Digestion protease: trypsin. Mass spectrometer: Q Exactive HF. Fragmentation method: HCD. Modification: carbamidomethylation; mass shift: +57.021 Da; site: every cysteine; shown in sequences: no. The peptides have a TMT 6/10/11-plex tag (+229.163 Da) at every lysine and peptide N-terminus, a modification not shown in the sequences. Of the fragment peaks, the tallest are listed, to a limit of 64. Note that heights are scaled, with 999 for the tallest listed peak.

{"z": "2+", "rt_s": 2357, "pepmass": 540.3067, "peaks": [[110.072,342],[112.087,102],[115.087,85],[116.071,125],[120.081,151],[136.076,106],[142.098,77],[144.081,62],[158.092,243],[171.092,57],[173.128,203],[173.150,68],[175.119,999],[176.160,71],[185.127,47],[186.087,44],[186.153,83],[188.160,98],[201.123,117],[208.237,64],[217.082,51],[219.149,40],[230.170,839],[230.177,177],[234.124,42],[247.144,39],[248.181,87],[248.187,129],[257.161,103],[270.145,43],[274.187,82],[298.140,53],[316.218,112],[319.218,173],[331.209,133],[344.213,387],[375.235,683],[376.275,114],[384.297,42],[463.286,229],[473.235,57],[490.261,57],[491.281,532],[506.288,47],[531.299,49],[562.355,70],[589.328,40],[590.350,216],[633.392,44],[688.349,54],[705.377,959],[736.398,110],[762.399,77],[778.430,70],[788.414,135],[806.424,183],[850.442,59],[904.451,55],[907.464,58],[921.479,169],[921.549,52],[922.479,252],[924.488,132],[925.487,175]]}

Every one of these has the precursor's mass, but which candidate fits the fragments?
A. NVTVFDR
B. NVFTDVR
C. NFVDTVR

Option: C; peptide: NFVDTVR. Compare the matched b and y ions: 3 for A, 7 for B and 11 for C.

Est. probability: 0.99
Peak labels:
- y1, 175.119
- y2, 274.187
- y3, 375.235
- y4, 490.261
- y5, 589.328
- y6, 736.398
- b1, 344.213
- b2, 491.281
- b3, 590.350
- b4, 705.377
- b5, 806.424
- y1-NH3, 158.092
- y2-NH3, 257.161
- y4-NH3, 473.235
- b4-NH3, 688.349
- b5-H2O, 788.414
- a1, 316.218
- a2, 463.286
- a3, 562.355
- a5, 778.430
- prec-H2O++, 531.299
- internal TV-CO, 173.128
- internal TV, 201.123
- internal DT, 217.082
- internal FV-CO, 219.149
- internal FV, 247.144
- R-NH3 immonium, 112.087
- F immonium, 120.081
- tag ion, 230.170